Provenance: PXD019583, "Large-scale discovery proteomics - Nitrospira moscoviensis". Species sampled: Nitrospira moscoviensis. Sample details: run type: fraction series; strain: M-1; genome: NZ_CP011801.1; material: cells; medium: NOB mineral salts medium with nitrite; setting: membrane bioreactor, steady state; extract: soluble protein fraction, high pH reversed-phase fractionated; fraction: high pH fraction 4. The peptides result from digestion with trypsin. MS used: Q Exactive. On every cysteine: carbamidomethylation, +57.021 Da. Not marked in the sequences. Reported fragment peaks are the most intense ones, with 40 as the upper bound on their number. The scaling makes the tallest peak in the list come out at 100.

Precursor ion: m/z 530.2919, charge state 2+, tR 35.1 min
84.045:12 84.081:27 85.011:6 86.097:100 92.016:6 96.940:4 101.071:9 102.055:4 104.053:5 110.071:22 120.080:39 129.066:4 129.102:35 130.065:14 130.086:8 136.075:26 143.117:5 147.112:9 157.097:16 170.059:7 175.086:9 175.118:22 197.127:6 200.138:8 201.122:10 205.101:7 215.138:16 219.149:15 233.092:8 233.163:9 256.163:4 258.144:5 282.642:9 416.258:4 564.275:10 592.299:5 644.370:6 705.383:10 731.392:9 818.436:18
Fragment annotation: 175.118 y(1), 644.370 y(6), 731.392 y(7), 818.436 y(8), 129.066 b(2), 101.071 a(2), 258.144 int GLS, 86.097 imm(L/I)
What it could be:
1. AGLSSLPSATR (firm)
Modifications: none
Formula: C44H78N14O16
Error: -2.6 ppm
Matched intensity: 31%
Cleavages seen: 5 of 10
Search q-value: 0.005
Source protein: YkgJ family cysteine cluster protein (NITMOv2_4348, A0A0K2GIM8)
Species: Nitrospira moscoviensis
Order taken from the database: A1-G2, L6-T10